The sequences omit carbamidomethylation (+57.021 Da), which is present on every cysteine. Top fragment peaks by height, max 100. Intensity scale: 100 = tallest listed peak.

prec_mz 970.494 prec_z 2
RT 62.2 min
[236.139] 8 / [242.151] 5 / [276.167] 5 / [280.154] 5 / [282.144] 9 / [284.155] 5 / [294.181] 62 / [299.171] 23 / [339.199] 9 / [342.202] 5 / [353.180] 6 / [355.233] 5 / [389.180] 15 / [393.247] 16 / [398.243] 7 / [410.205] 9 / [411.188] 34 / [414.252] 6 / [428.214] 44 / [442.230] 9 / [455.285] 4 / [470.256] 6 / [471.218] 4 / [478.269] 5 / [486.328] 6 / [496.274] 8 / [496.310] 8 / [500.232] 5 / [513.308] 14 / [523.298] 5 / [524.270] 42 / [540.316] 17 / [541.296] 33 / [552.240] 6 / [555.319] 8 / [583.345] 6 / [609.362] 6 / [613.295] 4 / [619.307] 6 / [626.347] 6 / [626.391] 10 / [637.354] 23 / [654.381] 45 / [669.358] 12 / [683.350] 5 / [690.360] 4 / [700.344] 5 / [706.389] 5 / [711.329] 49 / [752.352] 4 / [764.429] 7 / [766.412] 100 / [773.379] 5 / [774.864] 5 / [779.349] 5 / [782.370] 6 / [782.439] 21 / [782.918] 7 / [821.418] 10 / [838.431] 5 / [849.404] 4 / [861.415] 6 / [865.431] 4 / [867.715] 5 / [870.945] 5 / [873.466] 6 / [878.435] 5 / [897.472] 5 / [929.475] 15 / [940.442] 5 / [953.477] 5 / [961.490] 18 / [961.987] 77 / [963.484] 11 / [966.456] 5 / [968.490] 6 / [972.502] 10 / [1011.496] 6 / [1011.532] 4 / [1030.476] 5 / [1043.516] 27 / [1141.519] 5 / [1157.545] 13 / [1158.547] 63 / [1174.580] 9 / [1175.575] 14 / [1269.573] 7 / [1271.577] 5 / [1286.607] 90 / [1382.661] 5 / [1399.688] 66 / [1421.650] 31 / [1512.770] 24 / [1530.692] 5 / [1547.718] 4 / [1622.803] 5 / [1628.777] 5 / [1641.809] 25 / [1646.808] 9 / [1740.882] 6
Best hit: QAVELLQDNYPEFVFK (very high, 99%)
Chemical formula: C91H134N20O27 | Theoretical neutral mass: 1938.9727 Da | Explained intensity: 71% | Bonds covered: 13 of 15 | Precursor neutral mass: 1938.973 Da | Residues the ladder does not order: Q1-A2, F15-K16
Peak labels:
m/z 294.18: y2
m/z 393.25: y3
m/z 540.32: y4
m/z 669.36: y5
m/z 766.41: y6
m/z 929.48: y7
m/z 1043.52: y8
m/z 1158.55: y9
m/z 1286.61: y10
m/z 1399.69: y11
m/z 700.34: y11^2
m/z 1512.77: y12
m/z 1641.81: y13
m/z 821.42: y13^2
m/z 1740.88: y14
m/z 870.95: y14^2
m/z 299.17: b3
m/z 428.21: b4
m/z 541.30: b5
m/z 654.38: b6
m/z 782.44: b7
m/z 897.47: b8
m/z 1011.50: b9
m/z 1174.58: b10
m/z 1547.72: b13
m/z 1646.81: b14
m/z 1141.52: y9-NH3
m/z 1269.57: y10-NH3
m/z 282.14: b3-NH3
m/z 410.21: b4-H2O
m/z 411.19: b4-NH3
m/z 524.27: b5-NH3
m/z 637.35: b6-NH3
m/z 764.43: b7-H2O
m/z 1157.55: b10-NH3
m/z 1382.66: b12-H2O
m/z 1530.69: b13-NH3
m/z 1628.78: b14-H2O
m/z 961.49: precursor-H2O^2
m/z 961.99: precursor-NH3^2
m/z 242.15: internal LQ
m/z 342.20: internal VEL
m/z 355.23: internal LLQ
m/z 455.29: internal VELL
m/z 471.22: internal LQDN

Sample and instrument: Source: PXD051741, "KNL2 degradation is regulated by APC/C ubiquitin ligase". The sample was prepared from Arabidopsis thaliana. Conditions of this sample: extract: IgG bead affinity purification, in-gel tryptic digest. Proteins were cut into peptides with trypsin. For these measurements the instrument was maXis.